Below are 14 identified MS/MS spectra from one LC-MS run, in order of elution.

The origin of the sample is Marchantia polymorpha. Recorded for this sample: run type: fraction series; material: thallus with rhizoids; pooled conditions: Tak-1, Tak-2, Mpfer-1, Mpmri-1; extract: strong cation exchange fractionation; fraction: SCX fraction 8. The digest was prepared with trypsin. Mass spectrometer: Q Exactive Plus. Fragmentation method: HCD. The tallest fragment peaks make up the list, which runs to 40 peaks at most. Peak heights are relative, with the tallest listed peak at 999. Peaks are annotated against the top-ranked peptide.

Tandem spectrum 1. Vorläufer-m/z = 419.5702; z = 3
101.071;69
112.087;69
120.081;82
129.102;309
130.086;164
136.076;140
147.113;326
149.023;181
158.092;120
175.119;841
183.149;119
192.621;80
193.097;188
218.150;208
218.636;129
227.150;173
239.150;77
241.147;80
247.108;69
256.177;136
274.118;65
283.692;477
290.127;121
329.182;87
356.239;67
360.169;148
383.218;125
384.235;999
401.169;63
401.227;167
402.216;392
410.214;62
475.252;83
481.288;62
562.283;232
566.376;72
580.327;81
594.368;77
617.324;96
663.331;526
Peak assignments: 147.11 (y1) | 218.15 (y2) | 475.25 (y4) | 562.28 (y5) | 663.33 (y6) | 256.18 (b2) | 384.24 (b3) | 192.62 (b3²⁺) | 481.29 (b4) | 241.15 (b4²⁺) | 594.37 (b5) | 129.10 (y1-H2O) | 130.09 (y1-NH3) | 329.18 (y3-NH3) | 239.15 (b2-NH3) | 120.08 (b2-NH3²⁺) | 383.22 (b7-NH3²⁺) | 356.24 (a3) | 566.38 (a5) | 101.07 (immonium Q) | 112.09 (immonium R-NH3)
Possible sequences:
1. VRQPITSEQAK (confidence 99%)
Mods: none | Calculated mass: 1255.6884 Da | Mass error: +0.3 ppm | Source protein: Nucleoporin Nup133/Nup155-like N-terminal domain-containing protein (AXG93_4031s1120, A0A176WFD6) | Position in protein: 1122-1132 | Residues whose order the peaks leave open: V1-R2, E8-Q9

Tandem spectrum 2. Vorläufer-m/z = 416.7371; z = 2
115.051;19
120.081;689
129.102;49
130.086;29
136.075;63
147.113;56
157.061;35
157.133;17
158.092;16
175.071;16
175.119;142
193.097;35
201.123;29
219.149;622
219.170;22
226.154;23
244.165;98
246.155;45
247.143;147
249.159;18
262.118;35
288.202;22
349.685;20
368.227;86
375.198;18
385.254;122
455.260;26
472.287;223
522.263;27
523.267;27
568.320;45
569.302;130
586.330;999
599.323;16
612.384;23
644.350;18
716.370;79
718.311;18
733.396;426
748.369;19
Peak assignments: 175.12 (y1) | 288.20 (y2) | 385.25 (y3) | 472.29 (y4) | 586.33 (y5) | 733.40 (y6) | 247.14 (b2) | 158.09 (y1-NH3) | 368.23 (y3-NH3) | 455.26 (y4-NH3) | 568.32 (y5-H2O) | 569.30 (y5-NH3) | 716.37 (y6-NH3) | 219.15 (a2) | 262.12 (FN internal) | 120.08 (immonium F)
Possible sequences:
1. VFNSPLR (confidence 99%)
Mods: none | Calculated mass: 831.4603 Da | Mass error: -0.8 ppm | Source protein: Dirigent protein (MARPO_0072s0041, A0A2R6WN70) | Position in protein: 70-76 | Residues whose order the peaks leave open: none

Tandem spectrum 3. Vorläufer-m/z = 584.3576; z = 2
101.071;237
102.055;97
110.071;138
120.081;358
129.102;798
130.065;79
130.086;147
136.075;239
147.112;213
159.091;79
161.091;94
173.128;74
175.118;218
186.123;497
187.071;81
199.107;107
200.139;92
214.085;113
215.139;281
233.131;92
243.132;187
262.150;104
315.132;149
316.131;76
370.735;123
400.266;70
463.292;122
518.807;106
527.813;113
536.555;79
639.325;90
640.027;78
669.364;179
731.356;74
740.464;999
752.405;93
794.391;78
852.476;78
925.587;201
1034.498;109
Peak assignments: 175.12 (y1) | 740.46 (y6) | 370.74 (y6²⁺) | 925.59 (y8) | 463.29 (y8²⁺) | 527.81 (y9²⁺) | 243.13 (b2) | 518.81 (y9-H2O²⁺) | 215.14 (a2) | 102.06 (immonium E)
Possible sequences:
1. IEGKPLELLR (confidence 90%)
Mods: none | Calculated mass: 1166.7023 Da | Mass error: -1.4 ppm | Residues whose order the peaks leave open: G3-K4, P5-L9

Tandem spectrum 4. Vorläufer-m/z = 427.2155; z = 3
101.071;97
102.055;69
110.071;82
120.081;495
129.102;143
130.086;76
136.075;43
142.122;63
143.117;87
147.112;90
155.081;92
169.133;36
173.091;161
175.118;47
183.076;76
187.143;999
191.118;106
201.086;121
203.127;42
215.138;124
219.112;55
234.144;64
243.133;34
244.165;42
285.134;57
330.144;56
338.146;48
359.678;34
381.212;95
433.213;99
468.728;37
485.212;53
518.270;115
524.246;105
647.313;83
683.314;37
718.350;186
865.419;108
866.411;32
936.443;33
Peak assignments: 147.11 (y1) | 234.14 (y2) | 381.21 (y3) | 518.27 (y4) | 647.31 (y5) | 718.35 (y6) | 359.68 (y6²⁺) | 865.42 (y7) | 433.21 (y7²⁺) | 468.73 (y8²⁺) | 215.14 (b2) | 129.10 (y1-H2O) | 130.09 (y1-NH3) | 524.25 (y9-H2O²⁺) | 187.14 (a2) | 173.09 (EA-CO internal) | 183.08 (EA-H2O internal) | 191.12 (AF-CO internal) | 201.09 (EA internal) | 219.11 (AF internal) | 243.13 (IE internal) | 285.13 (HF internal) | 338.15 (AEH internal) | 485.21 (FAEH internal) | 102.06 (immonium E) | 110.07 (immonium H) | 120.08 (immonium F)
Possible sequences:
1. TIEAFAEHFSK (confidence 99%)
Mods: none | Calculated mass: 1278.6245 Da | Mass error: +0.2 ppm | Residues whose order the peaks leave open: T1-I2

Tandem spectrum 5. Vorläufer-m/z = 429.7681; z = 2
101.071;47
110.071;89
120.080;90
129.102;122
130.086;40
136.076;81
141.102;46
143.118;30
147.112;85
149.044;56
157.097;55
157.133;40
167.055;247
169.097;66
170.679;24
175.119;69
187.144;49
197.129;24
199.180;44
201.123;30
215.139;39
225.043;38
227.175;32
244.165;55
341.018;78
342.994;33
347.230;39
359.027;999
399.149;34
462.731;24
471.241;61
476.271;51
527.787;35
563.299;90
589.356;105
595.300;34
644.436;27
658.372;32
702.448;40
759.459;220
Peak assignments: 147.11 (y1) | 347.23 (y3) | 476.27 (y4) | 589.36 (y5) | 759.46 (y7) | 157.10 (b2) | 130.09 (y1-NH3) | 129.10 (a2)
Possible sequences:
1. VGILESLK (confidence 85%)
2. VGLLESLK (confidence 10%)
Leucine and isoleucine cannot be told apart here.
Mods: none | Calculated mass: 857.5222 Da | Mass error: -0.7 ppm | Source protein: Uncharacterized protein (MARPO_0072s0102, A0A2R6WND4) | Position in protein: 951-958 | Residues whose order the peaks leave open: S6-L7

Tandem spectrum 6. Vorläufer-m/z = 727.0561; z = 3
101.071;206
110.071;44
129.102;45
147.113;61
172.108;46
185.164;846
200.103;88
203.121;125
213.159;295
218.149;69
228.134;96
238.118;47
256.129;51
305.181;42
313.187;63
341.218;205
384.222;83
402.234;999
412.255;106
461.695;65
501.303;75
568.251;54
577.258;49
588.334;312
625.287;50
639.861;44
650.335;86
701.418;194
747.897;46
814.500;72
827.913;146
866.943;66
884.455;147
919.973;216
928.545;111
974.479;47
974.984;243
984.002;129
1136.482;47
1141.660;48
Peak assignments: 147.11 (y1) | 218.15 (y2) | 305.18 (y3) | 402.23 (y4) | 501.30 (y5) | 588.33 (y6) | 701.42 (y7) | 814.50 (y8) | 928.55 (y9) | 1141.66 (y11) | 639.86 (y12²⁺) | 747.90 (y14²⁺) | 827.91 (y15²⁺) | 884.46 (y16²⁺) | 919.97 (y17²⁺) | 984.00 (y18²⁺) | 213.16 (b2) | 341.22 (b3) | 412.26 (b4) | 129.10 (y1-H2O) | 384.22 (y4-H2O) | 185.16 (a2) | 172.11 (QA-CO internal) | 200.10 (QA internal) | 228.13 (VQ internal) | 238.12 (PSA-H2O internal) | 256.13 (PSA internal) | 313.19 (QAL internal) | 101.07 (immonium Q) | 110.07 (immonium H)
Possible sequences:
1. LVQALC[Carbamidomethyl]SEHNVNLISVPSAK (confidence 99%)
Mods: carbamidomethylation on C6 | Calculated mass: 2178.1467 Da | Mass error: -0.1 ppm | Source protein: 40S ribosomal protein S12 (AXG93_1713s1080, A0A176VQY8) | Position in protein: 79-98 | Residues whose order the peaks leave open: L1-V2, S7-E8, N10-V11

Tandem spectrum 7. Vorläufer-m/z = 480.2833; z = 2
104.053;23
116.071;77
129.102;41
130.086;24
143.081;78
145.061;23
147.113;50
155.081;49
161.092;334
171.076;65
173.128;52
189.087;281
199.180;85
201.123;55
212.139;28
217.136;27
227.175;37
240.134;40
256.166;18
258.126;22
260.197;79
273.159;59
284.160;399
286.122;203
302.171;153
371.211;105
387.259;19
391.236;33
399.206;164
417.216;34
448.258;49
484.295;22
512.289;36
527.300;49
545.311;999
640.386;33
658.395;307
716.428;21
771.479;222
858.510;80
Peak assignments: 147.11 (y1) | 260.20 (y2) | 391.24 (y3) | 448.26 (y4) | 545.31 (y5) | 273.16 (y5²⁺) | 658.40 (y6) | 771.48 (y7) | 858.51 (y8) | 189.09 (b2) | 302.17 (b3) | 129.10 (y1-H2O) | 130.09 (y1-NH3) | 171.08 (b2-H2O) | 284.16 (b3-H2O) | 161.09 (a2) | 155.08 (PG internal) | 173.13 (SL-CO internal) | 199.18 (LL-CO internal) | 201.12 (SL internal) | 227.18 (LL internal) | 286.12 (PGM internal) | 399.21 (LPGM internal) | 104.05 (immonium M)
Possible sequences:
1. TSLLPGMLK (confidence 99%)
Mods: none | Calculated mass: 958.5521 Da | Mass error: -0.1 ppm | Source protein: phenylalanine--tRNA ligase (AXG93_3340s1210, A0A176VSH9) | Position in protein: 513-521 | Residues whose order the peaks leave open: none

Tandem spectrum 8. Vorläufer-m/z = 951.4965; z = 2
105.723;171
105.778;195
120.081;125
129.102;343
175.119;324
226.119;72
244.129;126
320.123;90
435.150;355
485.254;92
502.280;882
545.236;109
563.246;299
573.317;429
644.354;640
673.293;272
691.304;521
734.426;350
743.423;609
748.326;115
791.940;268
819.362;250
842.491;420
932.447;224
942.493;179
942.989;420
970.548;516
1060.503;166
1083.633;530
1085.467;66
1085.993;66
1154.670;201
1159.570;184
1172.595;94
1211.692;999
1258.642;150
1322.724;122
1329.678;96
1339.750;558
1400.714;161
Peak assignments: 175.12 (y1) | 502.28 (y4) | 573.32 (y5) | 644.35 (y6) | 743.42 (y7) | 842.49 (y8) | 970.55 (y9) | 1083.63 (y10) | 1154.67 (y11) | 1211.69 (y12) | 1339.75 (y13) | 734.43 (y14²⁺) | 791.94 (y15²⁺) | 320.12 (b3) | 435.15 (b4) | 563.25 (b5) | 691.30 (b6) | 748.33 (b7) | 819.36 (b8) | 932.45 (b9) | 1060.50 (b10) | 1159.57 (b11) | 1258.64 (b12) | 1329.68 (b13) | 1400.71 (b14) | 485.25 (y4-NH3) | 1322.72 (y13-NH3) | 545.24 (b5-H2O) | 673.29 (b6-H2O) | 942.49 (p-H2O²⁺) | 942.99 (p-NH3²⁺) | 244.13 (DK internal) | 120.08 (immonium F)
Possible sequences:
1. FGDDKQGALQVVAAPMVR (confidence 99%)
Mods: none | Calculated mass: 1900.9829 Da | Mass error: -2.3 ppm | Source protein: PsbP C-terminal domain-containing protein (AXG93_3310s1230, A0A176W0Y3) | Position in protein: 168-185 | Residues whose order the peaks leave open: F1-D3, P15-V17

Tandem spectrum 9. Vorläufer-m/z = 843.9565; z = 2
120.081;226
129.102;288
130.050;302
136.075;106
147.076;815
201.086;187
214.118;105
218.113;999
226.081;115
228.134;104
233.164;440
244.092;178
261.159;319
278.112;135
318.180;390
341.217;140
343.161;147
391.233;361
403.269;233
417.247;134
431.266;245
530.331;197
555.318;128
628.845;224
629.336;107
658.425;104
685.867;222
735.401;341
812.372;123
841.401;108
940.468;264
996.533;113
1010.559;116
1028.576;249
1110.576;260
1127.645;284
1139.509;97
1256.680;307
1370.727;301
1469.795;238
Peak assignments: 147.08 (y1) | 218.11 (y2) | 261.16 (b2) | 318.18 (b3) | 431.27 (b4) | 530.33 (b5) | 658.43 (b6) | 1028.58 (b10) | 1127.65 (b11) | 1256.68 (b12) | 628.85 (b12²⁺) | 1370.73 (b13) | 685.87 (b13²⁺) | 1469.80 (b14) | 735.40 (b14²⁺) | 130.05 (y1-NH3) | 201.09 (y2-NH3) | 1010.56 (b10-H2O) | 555.32 (b11-H2O²⁺) | 233.16 (a2) | 403.27 (a4) | 214.12 (NV internal) | 226.08 (EN-H2O internal) | 244.09 (EN internal) | 343.16 (VEN internal) | 417.25 (FGIV internal) | 120.08 (immonium F)
Possible sequences:
1. LFGIVKPDASVENVAQ (confidence 99%)
Mods: none | Calculated mass: 1685.8988 Da | Mass error: -0.2 ppm | Residues whose order the peaks leave open: L1-F2, P7-S10

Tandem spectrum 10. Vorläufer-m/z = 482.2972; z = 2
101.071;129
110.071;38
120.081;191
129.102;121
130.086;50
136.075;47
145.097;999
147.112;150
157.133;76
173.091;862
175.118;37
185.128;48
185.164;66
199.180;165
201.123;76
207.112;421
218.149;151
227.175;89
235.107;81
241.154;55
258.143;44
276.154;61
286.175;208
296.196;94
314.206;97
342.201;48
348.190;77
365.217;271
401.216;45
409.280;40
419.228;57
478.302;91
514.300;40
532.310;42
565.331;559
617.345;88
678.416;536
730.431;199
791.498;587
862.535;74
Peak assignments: 147.11 (y1) | 218.15 (y2) | 365.22 (y3) | 478.30 (y4) | 565.33 (y5) | 678.42 (y6) | 791.50 (y7) | 862.54 (y8) | 173.09 (b2) | 286.18 (b3) | 129.10 (y1-H2O) | 130.09 (y1-NH3) | 201.12 (y2-NH3) | 348.19 (y3-NH3) | 145.10 (a2) | 157.13 (AL-CO internal) | 185.13 (AL internal) | 199.18 (LL-CO internal) | 227.18 (LL internal) | 296.20 (LLS-H2O internal) | 314.21 (LLS internal) | 419.23 (SIFA internal) | 120.08 (immonium F)
Possible sequences:
1. TALLSIFAK (confidence 99%)
Mods: none | Calculated mass: 962.5801 Da | Mass error: -0.2 ppm | Source protein: Phthiocerol/phthiodiolone dimycocerosyl transferase C-terminal domain-containing protein (AXG93_1080s1000, A0A176W3S9) | Position in protein: 386-394 | Residues whose order the peaks leave open: none

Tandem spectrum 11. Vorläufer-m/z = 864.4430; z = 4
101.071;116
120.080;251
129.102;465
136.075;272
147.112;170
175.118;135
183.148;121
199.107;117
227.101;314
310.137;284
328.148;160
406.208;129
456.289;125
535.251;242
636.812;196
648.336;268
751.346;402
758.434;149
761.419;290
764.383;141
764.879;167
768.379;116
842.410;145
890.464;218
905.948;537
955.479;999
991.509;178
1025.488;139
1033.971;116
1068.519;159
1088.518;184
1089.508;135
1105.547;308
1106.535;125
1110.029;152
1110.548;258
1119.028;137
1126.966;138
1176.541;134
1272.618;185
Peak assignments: 147.11 (y1) | 406.21 (y3) | 535.25 (y4) | 648.34 (y5) | 761.42 (y6) | 890.46 (y7) | 991.51 (y8) | 1105.55 (y9) | 768.38 (b15²⁺) | 905.95 (b17²⁺) | 955.48 (b18²⁺) | 1068.52 (b20²⁺) | 129.10 (y1-H2O) | 1088.52 (y9-NH3) | 764.38 (y13-H2O²⁺) | 764.88 (y13-NH3²⁺) | 199.11 (b4-NH3²⁺) | 1110.03 (b21-H2O²⁺) | 1110.55 (b21-NH3²⁺) | 227.10 (PE internal) | 310.14 (PET-H2O internal) | 328.15 (PET internal) | 101.07 (immonium Q) | 120.08 (immonium F)
Possible sequences:
1. VKEGVDSVEGVEGHIFQVPETLNTEILEQMK (confidence 90%)
Mods: none | Calculated mass: 3453.7338 Da | Mass error: +2.6 ppm | Source protein: NAD(P)H dehydrogenase (quinone) (AXG93_1913s1930, A0A176WKF2) | Position in protein: 92-122 | Residues whose order the peaks leave open: V1-I15, F16-Q17, P19-E20, T21-L22, Q29-M30

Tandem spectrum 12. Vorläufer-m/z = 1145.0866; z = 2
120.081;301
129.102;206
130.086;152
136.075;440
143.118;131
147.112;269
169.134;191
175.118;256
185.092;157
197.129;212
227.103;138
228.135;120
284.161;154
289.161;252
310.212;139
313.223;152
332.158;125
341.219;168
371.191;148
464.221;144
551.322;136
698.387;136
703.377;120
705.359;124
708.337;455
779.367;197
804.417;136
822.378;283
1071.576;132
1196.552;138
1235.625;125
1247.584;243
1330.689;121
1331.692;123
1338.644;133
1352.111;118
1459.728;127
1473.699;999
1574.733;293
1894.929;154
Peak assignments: 147.11 (y1) | 464.22 (y4) | 705.36 (y6) | 804.42 (y7) | 1473.70 (y14) | 1574.73 (y15) | 228.14 (b3) | 341.22 (b4) | 129.10 (y1-H2O) | 130.09 (y1-NH3) | 779.37 (y15-NH3²⁺) | 551.32 (b6-NH3) | 698.39 (b7-NH3) | 143.12 (a2) | 313.22 (a4) | 185.09 (PS internal) | 227.10 (PE internal) | 120.08 (immonium F)
Possible sequences:
1. GIGLLNFTPEGPSAMVQIADMK (confidence 90%)
Mods: none | Calculated mass: 2288.1545 Da | Mass error: +1.8 ppm | Source protein: CRAL-TRIO domain-containing protein (AXG93_725s1190, A0A176WE05) | Position in protein: 544-565 | Residues whose order the peaks leave open: G1-G3, L5-F7, P9-M15, Q17-I18, A19-M21

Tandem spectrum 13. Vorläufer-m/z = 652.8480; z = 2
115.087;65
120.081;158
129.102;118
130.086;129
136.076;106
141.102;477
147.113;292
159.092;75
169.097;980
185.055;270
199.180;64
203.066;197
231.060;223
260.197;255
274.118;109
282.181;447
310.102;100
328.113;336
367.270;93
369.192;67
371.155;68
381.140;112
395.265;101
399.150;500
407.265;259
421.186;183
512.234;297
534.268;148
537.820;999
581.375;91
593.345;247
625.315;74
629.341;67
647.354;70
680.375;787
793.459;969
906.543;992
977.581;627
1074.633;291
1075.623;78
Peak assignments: 147.11 (y1) | 260.20 (y2) | 407.27 (y3) | 593.35 (y4) | 680.38 (y5) | 793.46 (y6) | 906.54 (y7) | 977.58 (y8) | 1074.63 (y9) | 537.82 (y9²⁺) | 231.06 (b2) | 328.11 (b3) | 399.15 (b4) | 512.23 (b5) | 625.32 (b6) | 129.10 (y1-H2O) | 130.09 (y1-NH3) | 310.10 (b3-H2O) | 381.14 (b4-H2O) | 203.07 (a2) | 371.16 (a4) | 141.10 (PA-CO internal) | 169.10 (PA internal) | 274.12 (SW internal) | 282.18 (PAL internal) | 395.27 (PALI internal) | 421.19 (SWF internal) | 534.27 (ISWF internal) | 120.08 (immonium F) | 159.09 (immonium W)
Possible sequences:
1. DDPALISWFLK (confidence 99%)
Mods: none | Calculated mass: 1303.6812 Da | Mass error: +0.2 ppm | Residues whose order the peaks leave open: none

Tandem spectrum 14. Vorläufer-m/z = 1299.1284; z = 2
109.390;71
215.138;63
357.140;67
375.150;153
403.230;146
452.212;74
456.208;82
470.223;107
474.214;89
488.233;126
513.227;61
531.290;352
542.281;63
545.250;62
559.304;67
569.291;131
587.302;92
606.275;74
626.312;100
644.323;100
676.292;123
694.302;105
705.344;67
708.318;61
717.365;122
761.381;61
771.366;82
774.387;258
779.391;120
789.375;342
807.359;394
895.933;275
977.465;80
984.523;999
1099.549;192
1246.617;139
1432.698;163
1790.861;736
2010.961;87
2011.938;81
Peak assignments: 403.23 (y5) | 531.29 (y7) | 717.37 (y8) | 774.39 (y9) | 984.52 (y11) | 1099.55 (y12) | 1246.62 (y13) | 1432.70 (y14) | 1790.86 (y18) | 895.93 (y18²⁺) | 977.47 (y19²⁺) | 215.14 (b2) | 488.23 (b5) | 587.30 (b6) | 644.32 (b7) | 470.22 (b5-H2O) | 569.29 (b6-H2O) | 626.31 (b7-H2O) | 789.38 (b8-H2O) | 559.30 (a6) | 375.15 (TGTD internal) | 545.25 (PGGFW internal)
Possible sequences:
1. LTGTDVGYPGGFWFDPLGWGAGGAAK (confidence 99%)
Mods: none | Calculated mass: 2596.2387 Da | Mass error: +1.4 ppm | Source protein: Chlorophyll a-b binding protein, chloroplastic (AXG93_223s1010, A0A176W799) | Position in protein: 185-210 | Residues whose order the peaks leave open: L1-T2, G3-D5, P9-F12, P16-L17, G20-A21, G22-K26